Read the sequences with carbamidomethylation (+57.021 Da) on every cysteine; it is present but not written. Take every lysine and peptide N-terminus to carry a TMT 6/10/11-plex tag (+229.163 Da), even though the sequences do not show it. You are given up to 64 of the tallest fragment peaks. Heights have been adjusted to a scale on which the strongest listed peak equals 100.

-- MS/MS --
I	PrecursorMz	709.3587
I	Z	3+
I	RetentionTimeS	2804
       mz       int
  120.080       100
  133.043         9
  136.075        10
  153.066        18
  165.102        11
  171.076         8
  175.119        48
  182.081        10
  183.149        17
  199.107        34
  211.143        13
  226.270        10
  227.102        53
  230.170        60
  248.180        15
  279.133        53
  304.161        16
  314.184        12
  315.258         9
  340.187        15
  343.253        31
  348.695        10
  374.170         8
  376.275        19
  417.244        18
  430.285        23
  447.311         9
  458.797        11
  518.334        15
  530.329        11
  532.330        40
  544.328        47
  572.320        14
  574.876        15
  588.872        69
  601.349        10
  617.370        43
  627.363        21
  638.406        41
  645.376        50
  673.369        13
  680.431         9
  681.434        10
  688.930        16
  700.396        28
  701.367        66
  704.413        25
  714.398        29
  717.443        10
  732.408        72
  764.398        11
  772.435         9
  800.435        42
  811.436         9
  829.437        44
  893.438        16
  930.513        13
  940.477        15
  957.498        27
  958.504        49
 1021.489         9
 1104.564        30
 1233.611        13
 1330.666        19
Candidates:
1. LSNTSPEFQEM(ox)SLLER [0.99]
Mods: oxidation on M11
Elemental formula: C88[13C]4H149N22[15N]O32S
Error: -1.0 ppm
Explained intensity: 51%
Backbone bonds with an ion: 13 of 15
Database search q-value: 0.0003
From protein: Phosphatidylinositol-3-phosphatase SAC1 (SACM1L, Q9NTJ5)
Taxon: Homo sapiens
Neutral mass: 2125.054 Da
Order taken from the database: P6-E7, M11-S12
Interpreted peaks: Imm-F (120.080) | b5 (732.408) | intact tag (230.170) | b4 (645.376) | b7 (958.504) | y1 (175.119) | b3 (544.328) | y7-CH4SO (829.437) | b1 (343.253) | y9-CH4SO (1104.564) | b5-H2O (714.398) | y6-CH4SO (700.396) | y8-CH4SO (957.498) | a5 (704.413) | b2 (430.285) | b4-H2O (627.363) | y11-CH4SO (1330.666) | y3 (417.244) | y2 (304.161) | y7 (893.438) | a7 (930.513) | y10-CH4SO (1233.611) | y6 (764.398) | y4 (530.329) | a1 (315.258) | y8 (1021.489) | internal PEF (374.170)

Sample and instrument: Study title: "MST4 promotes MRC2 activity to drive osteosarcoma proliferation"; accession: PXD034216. Organism: Homo sapiens. Sample details: strain: SaOS-2; material: osteosarcoma cells; tmt mix: MST4 overexpression and empty vector control, three replicates each. The digest was prepared with trypsin. The spectra come from Orbitrap Fusion, and fragmentation was by HCD.